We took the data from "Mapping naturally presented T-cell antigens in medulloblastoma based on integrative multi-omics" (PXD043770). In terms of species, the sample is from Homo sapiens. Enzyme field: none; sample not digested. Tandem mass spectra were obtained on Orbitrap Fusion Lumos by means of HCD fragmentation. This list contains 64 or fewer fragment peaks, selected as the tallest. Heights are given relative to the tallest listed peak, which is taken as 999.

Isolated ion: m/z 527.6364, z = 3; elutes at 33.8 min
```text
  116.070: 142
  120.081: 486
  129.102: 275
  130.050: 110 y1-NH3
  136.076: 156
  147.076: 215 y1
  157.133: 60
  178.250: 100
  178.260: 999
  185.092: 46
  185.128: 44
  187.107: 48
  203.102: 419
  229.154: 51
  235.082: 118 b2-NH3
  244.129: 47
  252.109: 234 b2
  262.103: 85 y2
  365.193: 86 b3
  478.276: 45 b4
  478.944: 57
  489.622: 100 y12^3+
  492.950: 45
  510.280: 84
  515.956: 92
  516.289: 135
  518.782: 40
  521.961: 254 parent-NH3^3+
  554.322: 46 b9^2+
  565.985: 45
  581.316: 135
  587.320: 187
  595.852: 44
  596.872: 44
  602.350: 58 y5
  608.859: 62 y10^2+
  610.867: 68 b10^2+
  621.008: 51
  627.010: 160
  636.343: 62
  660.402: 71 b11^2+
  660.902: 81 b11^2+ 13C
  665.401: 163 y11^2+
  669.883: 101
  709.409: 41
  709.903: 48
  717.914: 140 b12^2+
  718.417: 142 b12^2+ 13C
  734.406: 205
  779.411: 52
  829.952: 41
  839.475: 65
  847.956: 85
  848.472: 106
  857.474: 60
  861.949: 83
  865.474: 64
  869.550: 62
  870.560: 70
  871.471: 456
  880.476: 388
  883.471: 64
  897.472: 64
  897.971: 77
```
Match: NHLLKNMKKIVDQ
Probability: 99%
Molecular formula: C69H121N21O19S
Matched intensity: 25%
Backbone bonds with an ion: 9 of 12
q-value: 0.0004
Source protein: Carboxypeptidase E (CPE, P16870)
Residues: 209-221
Protein's organism: Homo sapiens